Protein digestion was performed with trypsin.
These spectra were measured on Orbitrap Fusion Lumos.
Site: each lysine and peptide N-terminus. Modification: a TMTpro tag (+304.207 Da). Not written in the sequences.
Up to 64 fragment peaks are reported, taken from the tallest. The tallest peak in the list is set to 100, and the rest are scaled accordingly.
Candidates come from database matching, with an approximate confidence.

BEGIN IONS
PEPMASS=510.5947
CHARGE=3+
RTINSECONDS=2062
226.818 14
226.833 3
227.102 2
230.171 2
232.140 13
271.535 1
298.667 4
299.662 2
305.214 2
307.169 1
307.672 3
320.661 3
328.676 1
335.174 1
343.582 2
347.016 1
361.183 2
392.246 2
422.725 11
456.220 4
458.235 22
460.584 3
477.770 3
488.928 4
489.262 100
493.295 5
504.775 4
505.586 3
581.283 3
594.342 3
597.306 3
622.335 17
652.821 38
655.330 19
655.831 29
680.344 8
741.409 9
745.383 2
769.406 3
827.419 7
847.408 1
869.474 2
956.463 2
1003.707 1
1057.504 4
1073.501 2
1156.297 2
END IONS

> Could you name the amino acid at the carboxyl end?
The residue is arginine (R).

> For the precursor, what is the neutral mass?
1528.762 Da = 3 × (m/z − 1.00728).

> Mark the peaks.
232.140 y2 +GR; 361.183 y3 +E; 458.235 y4 +P; 307.672 y5^2+ +R; 392.246 b1 +S; 493.295 b2 +T; 622.335 b3 +E; 769.406 b4 +F; 597.306 y5-NH3; 298.667 y5-H2O^2+; 594.342 a3; 741.409 a4; 489.262 p-CH4SO^3+; 305.214 tag ion

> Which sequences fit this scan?
#1 STEFM(ox)RPEGR: 99%

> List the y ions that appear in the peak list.
y2, y3, y4 and y5.

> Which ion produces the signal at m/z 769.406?
Peak m/z 769.406 -> b4: the first 4 residues (STEF), charge 1+.